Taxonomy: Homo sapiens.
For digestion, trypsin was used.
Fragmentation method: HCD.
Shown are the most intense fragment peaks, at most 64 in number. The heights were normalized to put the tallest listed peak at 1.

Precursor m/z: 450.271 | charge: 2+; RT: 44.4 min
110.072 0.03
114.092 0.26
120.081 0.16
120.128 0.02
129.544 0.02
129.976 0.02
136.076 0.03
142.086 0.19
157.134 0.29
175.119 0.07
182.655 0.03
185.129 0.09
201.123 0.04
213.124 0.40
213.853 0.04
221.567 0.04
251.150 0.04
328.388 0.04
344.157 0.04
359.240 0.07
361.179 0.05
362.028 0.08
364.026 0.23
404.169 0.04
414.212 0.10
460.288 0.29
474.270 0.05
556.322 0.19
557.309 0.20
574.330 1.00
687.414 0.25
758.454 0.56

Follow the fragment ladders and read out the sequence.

Precursor at m/z 450.271 and 2+, hence neutral mass 898.527 Da.

Reading the y ions from the C-terminus, with water plus a proton (19.018) as the start:
y1 175.119: +156.101 = R
y3 359.240: +184.121 = a gap (could be A + L/I, in either order)
y4 460.288: +101.048 = T
y5 574.330: +114.042 = N
y6 687.414: +113.084 = L/I
y7 758.454: +71.040 = A
Last y ion to whole peptide (MH+): 141.08 = V with the terminal +42.01

With a proton (1.007) as the starting point, the b ladder from the N-terminus reads:
b1 142.086: +141.079 = V with the terminal +42.01
b2 213.124: +71.038 = A

That gives [Acetyl]-VALNT[184.121 Da]R; these steps do not settle the rest. L = Leu or Ile.

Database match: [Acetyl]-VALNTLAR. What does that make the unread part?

184.121: LA, 184.121 by calculation
Total: 898.524 Da calculated, 898.527 Da from the precursor.

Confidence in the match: secure, 99%
Peak annotations: 114.092 [a1]; 142.086 [b1]; 175.119 [y1]; 185.129 [a2]; 213.124 [b2]; 359.240 [y3]; 460.288 [y4]; 556.322 [y5-H2O]; 557.309 [y5-NH3]; 574.330 [y5]; 687.414 [y6]; 758.454 [y7]